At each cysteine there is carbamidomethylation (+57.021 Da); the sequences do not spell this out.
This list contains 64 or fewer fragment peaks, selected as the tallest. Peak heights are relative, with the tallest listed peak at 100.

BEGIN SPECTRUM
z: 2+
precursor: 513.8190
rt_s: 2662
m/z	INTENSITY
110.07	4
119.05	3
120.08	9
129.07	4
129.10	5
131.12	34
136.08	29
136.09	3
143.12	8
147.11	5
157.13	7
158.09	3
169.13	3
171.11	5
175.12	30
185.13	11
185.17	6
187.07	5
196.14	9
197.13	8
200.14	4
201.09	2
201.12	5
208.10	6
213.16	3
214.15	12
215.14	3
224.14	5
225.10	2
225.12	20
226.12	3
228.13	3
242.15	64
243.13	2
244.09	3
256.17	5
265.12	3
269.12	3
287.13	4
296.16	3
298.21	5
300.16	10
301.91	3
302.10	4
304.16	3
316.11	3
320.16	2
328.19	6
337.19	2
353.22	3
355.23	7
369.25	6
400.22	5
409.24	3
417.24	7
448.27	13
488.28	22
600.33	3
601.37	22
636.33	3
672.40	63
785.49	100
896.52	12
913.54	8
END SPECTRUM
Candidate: IQIALALER [favoured] / LQIALALER [outside chance]
Measured neutral mass: 1025.623 Da
Identified fragments, assuming the first: 157.13 [int(IA-CO)], 158.09 [y1-NH3], 175.12 [y1], 185.13 [int(IA)], 214.15 [a2], 224.14 [b2-H2O], 225.12 [b2-NH3], 242.15 [b2], 256.17 [int(ALA)], 287.13 [y2-NH3], 298.21 [int(IAL)], 304.16 [y2], 355.23 [b3], 369.25 [int(IALA)], 400.22 [y3-NH3], 409.24 [b4-NH3], 417.24 [y3], 448.27 [y8-H2O++], 488.28 [y4], 601.37 [y5], 672.40 [y6], 785.49 [y7], 896.52 [y8-NH3], 913.54 [y8]

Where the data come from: Protein digestion was performed with trypsin. For these measurements the instrument was Q Exactive and fragmentation was done by HCD.